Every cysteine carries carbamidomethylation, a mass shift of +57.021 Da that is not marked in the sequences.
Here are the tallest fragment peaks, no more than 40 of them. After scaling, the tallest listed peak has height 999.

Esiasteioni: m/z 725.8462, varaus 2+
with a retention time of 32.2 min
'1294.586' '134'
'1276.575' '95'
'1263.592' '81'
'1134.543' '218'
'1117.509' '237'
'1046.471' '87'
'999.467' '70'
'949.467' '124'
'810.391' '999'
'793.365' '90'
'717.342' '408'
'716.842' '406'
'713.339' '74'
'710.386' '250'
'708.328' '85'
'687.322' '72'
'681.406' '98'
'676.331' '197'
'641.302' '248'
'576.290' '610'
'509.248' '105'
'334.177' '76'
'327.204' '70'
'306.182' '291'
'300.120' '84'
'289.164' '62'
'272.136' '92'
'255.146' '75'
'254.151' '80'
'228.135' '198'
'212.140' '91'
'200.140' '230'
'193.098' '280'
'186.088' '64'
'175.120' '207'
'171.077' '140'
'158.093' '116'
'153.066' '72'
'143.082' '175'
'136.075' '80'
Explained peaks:
136.075 → imm. Y
143.082 → a2
153.066 → b2-H2O
158.093 → y1-NH3
171.077 → b2
175.120 → y1
186.088 → internal GQ
272.136 → y3-NH3
289.164 → y3
300.120 → b3
509.248 → y5
576.290 → y11^2
641.302 → b6
676.331 → y13^2
713.339 → y7
716.842 → p-H2O^2
717.342 → p-H2O^2 iso1
793.365 → y8-NH3
810.391 → y8
949.467 → y9-NH3
999.467 → b10
1134.543 → y11-NH3
1263.592 → y12-NH3
1276.575 → b13
Rank 1: [Acetyl]-GAEGQRPGFGYGGR
Confidence in the match: firm
Modified residues: acetylation on the N-terminus
Monoisotopic mass: 1449.6749 Da
Mass error: +2.0 ppm
Protein match: Myelin basic protein (MBP, P02686)
Protein positions: 251-264
Taxon: Homo sapiens

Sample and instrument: Derived from Homo sapiens. Sample details: clinical group: histologically normal; time: adult; material: spinal cord; extract: SDS-PAGE gel protein fractionation; method: gel fractionation, LTQ Orbitrap Elite; fraction: 19. Fragmentation mode: HCD.